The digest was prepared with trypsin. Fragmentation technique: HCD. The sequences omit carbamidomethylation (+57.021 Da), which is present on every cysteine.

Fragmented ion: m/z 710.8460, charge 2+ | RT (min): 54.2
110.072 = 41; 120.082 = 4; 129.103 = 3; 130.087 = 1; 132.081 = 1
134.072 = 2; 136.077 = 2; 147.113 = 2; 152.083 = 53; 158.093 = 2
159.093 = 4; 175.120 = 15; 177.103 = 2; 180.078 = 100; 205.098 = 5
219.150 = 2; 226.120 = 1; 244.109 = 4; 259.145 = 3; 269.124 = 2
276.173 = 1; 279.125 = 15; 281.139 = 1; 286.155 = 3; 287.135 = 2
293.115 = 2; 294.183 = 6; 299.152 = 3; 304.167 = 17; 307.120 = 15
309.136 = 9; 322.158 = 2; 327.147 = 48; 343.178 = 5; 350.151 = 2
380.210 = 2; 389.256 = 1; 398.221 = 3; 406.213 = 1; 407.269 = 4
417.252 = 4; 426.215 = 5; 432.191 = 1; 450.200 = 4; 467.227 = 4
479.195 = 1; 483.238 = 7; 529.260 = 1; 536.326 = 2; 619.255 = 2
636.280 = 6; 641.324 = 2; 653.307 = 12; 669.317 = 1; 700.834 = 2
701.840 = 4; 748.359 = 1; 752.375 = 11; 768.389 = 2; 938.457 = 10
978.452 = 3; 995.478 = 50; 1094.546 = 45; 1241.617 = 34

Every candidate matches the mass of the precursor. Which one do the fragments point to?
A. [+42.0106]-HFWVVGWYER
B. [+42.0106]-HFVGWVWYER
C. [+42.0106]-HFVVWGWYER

Answer: B
b and y ions matched in the spectrum: 9 for A, 15 for B and 11 for C.

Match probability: 0.99
Assignments: 180.08 b1; 152.08 a1; 995.48 y7; 327.15 b2; 1094.55 y8; 110.07 imm(H); 1241.62 y9; 304.17 y2; 175.12 y1; 653.31 y4; 752.38 y5; 938.46 y6; 309.14 b2-H2O; 483.24 b4; 636.28 y4-NH3; 426.22 b3; 343.18 int. VGW; 159.09 imm(W); 467.23 y3; 120.08 imm(F); 701.84 prec-H2O(2+); 450.20 y3-NH3; 244.11 int. GW; 286.16 y2-H2O; 299.15 a2; 398.22 a3; 978.45 y7-NH3; 136.08 imm(Y); 287.14 y2-NH3; 158.09 y1-NH3; 641.32 a5; 350.15 int. WY; 768.39 b6; 293.12 int. YE; 322.16 int. WY-CO; 669.32 b5; 529.26 int. GWVW; 479.20 int. WYE